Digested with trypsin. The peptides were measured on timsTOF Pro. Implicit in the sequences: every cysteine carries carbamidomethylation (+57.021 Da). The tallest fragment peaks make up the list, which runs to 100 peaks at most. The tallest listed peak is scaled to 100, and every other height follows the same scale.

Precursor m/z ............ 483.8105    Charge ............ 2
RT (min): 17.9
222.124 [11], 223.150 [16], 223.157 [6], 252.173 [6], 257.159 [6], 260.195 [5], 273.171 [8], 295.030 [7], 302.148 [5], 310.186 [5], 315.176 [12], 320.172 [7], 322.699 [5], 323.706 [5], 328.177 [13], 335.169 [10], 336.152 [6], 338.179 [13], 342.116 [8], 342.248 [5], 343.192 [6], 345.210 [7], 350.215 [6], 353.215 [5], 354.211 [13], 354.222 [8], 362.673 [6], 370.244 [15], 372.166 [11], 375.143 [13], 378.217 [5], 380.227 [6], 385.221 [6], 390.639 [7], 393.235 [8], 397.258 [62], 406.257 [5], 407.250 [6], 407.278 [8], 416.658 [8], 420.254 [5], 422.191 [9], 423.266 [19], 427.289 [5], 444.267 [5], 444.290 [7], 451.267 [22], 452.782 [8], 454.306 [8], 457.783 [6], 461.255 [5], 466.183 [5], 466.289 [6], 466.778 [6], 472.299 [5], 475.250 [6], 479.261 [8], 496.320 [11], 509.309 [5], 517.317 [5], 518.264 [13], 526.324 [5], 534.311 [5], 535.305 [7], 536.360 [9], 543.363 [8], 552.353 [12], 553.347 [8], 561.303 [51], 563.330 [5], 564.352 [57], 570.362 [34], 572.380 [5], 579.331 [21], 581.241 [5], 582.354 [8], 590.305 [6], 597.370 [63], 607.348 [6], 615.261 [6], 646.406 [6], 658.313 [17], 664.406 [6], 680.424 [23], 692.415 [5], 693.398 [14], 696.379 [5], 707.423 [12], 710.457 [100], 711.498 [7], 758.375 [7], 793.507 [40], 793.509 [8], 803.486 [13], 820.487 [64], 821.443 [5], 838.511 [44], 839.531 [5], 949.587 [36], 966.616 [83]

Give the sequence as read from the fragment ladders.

A neutral mass of 965.606 Da follows from the precursor at m/z 483.8105 with charge 2+.

The y ions, taken from the C-terminus, build up from water plus a proton (19.018):
y2 260.195: +241.177 = a gap consistent with K + L/I
y3 397.258: +137.063 = H
y4 496.320: +99.062 = V
y5 597.370: +101.050 = T
y6 710.457: +113.087 = L/I
y7 838.511: +128.054 = Q
From the last y ion up to MH+: 128.10 = K

b ions: N-terminus first, starting mass one proton (1.007):
b2 257.159: +256.152 = a gap consistent with K + Q
b3 370.244: +113.085 = L/I
b5 570.362: +200.118 = a gap consistent with L/I + S, or T + V
b6 707.423: +137.061 = H
Mass difference, last b ion to MH+ minus H2O: 241.18 = a gap consistent with K + L/I

What the steps support is KQLTVH[gap 241.177]; they leave the rest open. Read L as L or I.

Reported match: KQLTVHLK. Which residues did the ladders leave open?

241.177 Da is LK, whose residues add up to 241.179.
Whole peptide: calculated 965.602 Da, measured 965.606.

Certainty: near certain, 99%
Annotated peaks: 710.457 (y6) | 597.370 (y5) | 397.258 (y3) | 838.511 (y7) | 570.362 (b5) | 451.267 (internal-LTVH) | 370.244 (b3) | 354.211 (b6^2+) | 338.179 (internal-TVH) | 803.486 (b7-17) | 552.353 (b5-18) | 707.423 (b6) | 496.320 (y4) | 345.210 (b6-18^2+) | 320.172 (internal-TVH-18) | 380.227 (y3-17) | 257.159 (b2) | 350.215 (internal-VHL) | 260.195 (y2) | 353.215 (b3-17) | 342.248 (a3)